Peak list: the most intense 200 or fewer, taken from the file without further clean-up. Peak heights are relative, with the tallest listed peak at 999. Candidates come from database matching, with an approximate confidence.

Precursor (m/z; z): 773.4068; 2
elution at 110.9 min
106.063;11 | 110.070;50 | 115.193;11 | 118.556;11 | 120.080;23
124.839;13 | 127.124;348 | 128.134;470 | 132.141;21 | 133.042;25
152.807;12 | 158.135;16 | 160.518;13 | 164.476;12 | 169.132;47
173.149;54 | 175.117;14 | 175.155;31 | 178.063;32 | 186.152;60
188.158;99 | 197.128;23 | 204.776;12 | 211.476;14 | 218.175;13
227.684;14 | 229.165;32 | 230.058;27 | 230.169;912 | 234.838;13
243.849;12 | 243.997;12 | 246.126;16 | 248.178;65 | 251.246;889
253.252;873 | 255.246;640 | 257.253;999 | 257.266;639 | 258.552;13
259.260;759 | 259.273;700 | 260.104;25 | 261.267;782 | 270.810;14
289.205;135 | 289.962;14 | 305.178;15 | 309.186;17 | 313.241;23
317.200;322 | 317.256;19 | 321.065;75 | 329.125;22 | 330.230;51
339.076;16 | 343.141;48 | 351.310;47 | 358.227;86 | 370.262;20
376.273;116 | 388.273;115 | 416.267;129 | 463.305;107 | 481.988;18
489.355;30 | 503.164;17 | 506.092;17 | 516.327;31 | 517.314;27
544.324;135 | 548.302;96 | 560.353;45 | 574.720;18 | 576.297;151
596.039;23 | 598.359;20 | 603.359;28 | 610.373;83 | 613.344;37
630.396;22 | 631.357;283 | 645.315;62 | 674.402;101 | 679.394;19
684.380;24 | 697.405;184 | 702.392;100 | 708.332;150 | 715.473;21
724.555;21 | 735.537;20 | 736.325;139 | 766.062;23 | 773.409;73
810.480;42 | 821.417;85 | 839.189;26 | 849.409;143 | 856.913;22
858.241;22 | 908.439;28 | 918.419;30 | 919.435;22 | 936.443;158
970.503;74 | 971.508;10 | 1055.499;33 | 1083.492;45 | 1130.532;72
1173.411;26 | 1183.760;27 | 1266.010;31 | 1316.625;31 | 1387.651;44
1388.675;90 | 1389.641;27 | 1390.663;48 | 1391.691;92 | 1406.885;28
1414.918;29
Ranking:
1. (+229.16)-SVC(+57.02)C(+57.02)LSFSK(+229.16) (99%)
Chemical formula: C61[13C]8H114N14[15N]2O19S2; Monoisotopic mass: 1544.8097 Da; Share of listed intensity explained: 30%; Backbone bonds with an ion: 8 of 8; From protein: Echinoderm microtubule-associated protein-like 1/2 (MGAL_10B062815, A0A8B6GX62)
Interpreted peaks: 120.08 = imm. F; 127.12 = reporter ion; 128.13 = reporter ion; 133.04 = imm. C(cam); 230.17 = whole tag; 289.21 = a1; 317.20 = b1; 376.27 = y1; 388.27 = a2; 416.27 = b2; 463.31 = y2; 548.30 = a3; 576.30 = b3; 610.37 = y3; 679.39 = y4-H2O; 697.41 = y4; 708.33 = a4; 736.33 = b4; 773.41 = p++; 810.48 = y5; 821.42 = a5; 849.41 = b5; 936.44 = b6

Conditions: This sample is of Mytilus galloprovincialis origin. The sample: material: oocytes; multiplexed conditions: seawater control, DMSO 1.5 M, ethylene glycol 1.5 M, each cryoprotectant with flash freezing or monitored slow freezing; fraction: 7. Protease: trypsin. The measurements were made on LTQ Orbitrap Elite.